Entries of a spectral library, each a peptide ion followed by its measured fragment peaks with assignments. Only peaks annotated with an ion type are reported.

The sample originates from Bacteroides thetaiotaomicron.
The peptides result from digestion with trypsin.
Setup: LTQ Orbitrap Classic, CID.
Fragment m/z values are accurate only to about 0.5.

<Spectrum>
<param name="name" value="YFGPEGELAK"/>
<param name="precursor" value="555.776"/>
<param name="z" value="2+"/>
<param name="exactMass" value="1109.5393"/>
<Mz>283.2 311.1 368.2 400.8 474.4 517.4 547.0 743.5 744.6 800.5 801.5 865.5 947.5 964.5 965.5</Mz>
<rel_int>337 185 47 56 45 27 139 125 16 1000 152 52 31 22 10</rel_int>
<assignment>"a2" "b2" "b3" "y8²⁺" "y9²⁺" "y5" "prec-H2O²⁺" "y7" "y7 M+1" "y8" "y8 M+1" "a8" "y9" "b9" "b9 M+1"</assignment>
</Spectrum>
Conf.: near certain, 99%

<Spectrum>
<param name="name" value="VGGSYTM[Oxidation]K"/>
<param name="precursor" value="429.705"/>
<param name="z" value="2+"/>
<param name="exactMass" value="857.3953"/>
<Mz>147.1 157.1 276.3 301.2 351.7 380.3 395.3 420.7 446.3 558.4 645.4 694.4 702.4 712.5 741.5 759.4</Mz>
<rel_int>20 74 33 72 50 28 64 1000 21 93 57 22 451 27 26 405</rel_int>
<assignment>"y1" "b2" "y2-H2O" "b4" "y6²⁺" "y7²⁺" "y3" "prec-H2O²⁺" "b5-H2O" "y4" "y5" "b7-H2O" "y6" "b7" "y7-H2O" "y7"</assignment>
</Spectrum>
Conf.: near certain, 99%

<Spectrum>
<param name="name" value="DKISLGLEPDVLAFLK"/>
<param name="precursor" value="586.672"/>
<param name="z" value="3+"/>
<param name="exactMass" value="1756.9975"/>
<Mz>364.2 407.2 428.9 444.3 451.9 478.4 516.2 557.4 640.9 658.0 676.5 690.6 727.5 728.6 805.5 806.7 856.5 857.5 902.5 903.6 1031.6</Mz>
<rel_int>40 32 203 26 1000 47 101 51 48 23 42 21 154 23 25 64 486 83 389 64 31</rel_int>
<assignment>"b7²⁺" "y3" "b8²⁺" "b4" "y8²⁺" "y4" "y9²⁺" "b5" "b12²⁺" "y12²⁺" "b13²⁺" "y6" "b7" "b7 M+1" "y7" "b15²⁺" "b8" "b8 M+1" "y8" "y8 M+1" "y9"</assignment>
</Spectrum>
Conf.: near certain, 99%

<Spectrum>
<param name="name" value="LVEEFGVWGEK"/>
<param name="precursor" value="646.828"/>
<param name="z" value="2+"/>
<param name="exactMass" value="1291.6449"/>
<Mz>185.2 213.1 259.1 333.2 342.3 453.3 471.2 501.3 519.3 520.5 541.0 618.3 675.4 676.3 774.3 775.3 822.4 823.5 942.5 951.6 952.5 960.4 961.6 1017.4 1062.6 1080.6 1081.6 1146.4 1179.7</Mz>
<rel_int>31 131 22 155 38 24 97 21 380 19 134 259 498 39 151 22 332 45 41 258 45 195 22 31 39 1000 141 115 23</rel_int>
<assignment>"a2" "b2" "y2-NH3" "y3" "b3" "b4-H2O" "b4" "y4-H2O" "y4" "y4 M+1" "y9²⁺" "y5 or b5" "y6" "y6 M+1" "b7" "b7 M+1" "y7" "y7 M+1" "b8-H2O" "y8" "y8 M+1" "b8" "b8 M+1" "b9" "y9-H2O" "y9" "y9 M+1" "b10" "y10"</assignment>
</Spectrum>
Conf.: near certain, 99%

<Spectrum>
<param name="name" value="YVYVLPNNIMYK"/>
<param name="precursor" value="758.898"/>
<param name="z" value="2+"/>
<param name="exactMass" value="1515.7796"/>
<Mz>235.1 263.2 426.1 441.2 497.2 525.2 610.4 627.9 638.3 879.5 880.5 963.6 992.5 1076.5 1091.6 1207.5 1254.6 1370.5</Mz>
<rel_int>25 33 70 38 65 178 95 143 458 1000 14 24 400 45 146 31 133 33</rel_int>
<assignment>"a2" "b2" "b3" "y3" "a4" "b4" "a5" "y10²⁺" "b5" "y7" "y7 M+1" "b8" "y8" "b9" "y9" "b10" "y10" "b11"</assignment>
</Spectrum>
Conf.: near certain, 99%

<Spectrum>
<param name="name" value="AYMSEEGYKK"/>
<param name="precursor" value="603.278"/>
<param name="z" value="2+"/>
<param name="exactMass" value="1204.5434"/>
<Mz>207.1 235.0 486.5 495.3 567.7 594.5 624.4 625.5 753.4 822.5 840.5 841.6 931.4 953.5 971.5 972.6 1059.5</Mz>
<rel_int>168 172 1000 182 555 545 246 37 151 75 821 196 102 77 795 238 67</rel_int>
<assignment>"a2" "b2" "y8²⁺" "y4" "y9²⁺" "prec-H2O²⁺" "y5" "y5 M+1" "y6" "y7-H2O" "y7" "y7 M+1" "b8" "y8-H2O" "y8" "y8 M+1" "b9"</assignment>
</Spectrum>
Conf.: near certain, 99%